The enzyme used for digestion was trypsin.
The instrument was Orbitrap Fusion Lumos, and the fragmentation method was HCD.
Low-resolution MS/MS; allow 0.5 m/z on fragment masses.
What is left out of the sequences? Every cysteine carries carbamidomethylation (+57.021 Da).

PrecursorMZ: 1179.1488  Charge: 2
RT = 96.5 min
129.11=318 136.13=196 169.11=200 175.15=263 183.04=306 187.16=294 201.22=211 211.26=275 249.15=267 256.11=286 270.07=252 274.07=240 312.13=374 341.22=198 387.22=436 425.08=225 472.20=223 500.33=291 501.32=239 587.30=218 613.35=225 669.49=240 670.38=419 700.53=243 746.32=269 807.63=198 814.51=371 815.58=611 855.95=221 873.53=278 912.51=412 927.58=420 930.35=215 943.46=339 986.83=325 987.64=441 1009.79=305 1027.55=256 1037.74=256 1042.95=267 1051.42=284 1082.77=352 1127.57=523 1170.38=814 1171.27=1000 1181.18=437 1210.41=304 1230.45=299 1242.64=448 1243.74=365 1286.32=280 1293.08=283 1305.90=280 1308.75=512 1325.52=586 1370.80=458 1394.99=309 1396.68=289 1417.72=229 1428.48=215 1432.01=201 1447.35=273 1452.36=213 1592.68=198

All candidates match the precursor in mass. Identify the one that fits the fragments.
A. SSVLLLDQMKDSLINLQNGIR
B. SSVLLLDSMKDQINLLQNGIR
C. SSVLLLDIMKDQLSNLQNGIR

Candidate A. Totals of matched b and y ions: 16 for A, 10 for B and 10 for C.

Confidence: 99%
Explained peaks:
ion	m/z
parent-H2O++	1170.38
y14++	815.58
y10	1127.57
y12	1370.80
y11	1242.64
b9	987.64
b4	387.22
y8	927.58
y7	814.51
y11 M+1	1243.74
b5	500.33
b3-H2O	256.11
y1 or b2	175.15
y6 or a7	700.53
b3	274.07
b6	613.35
y5	587.30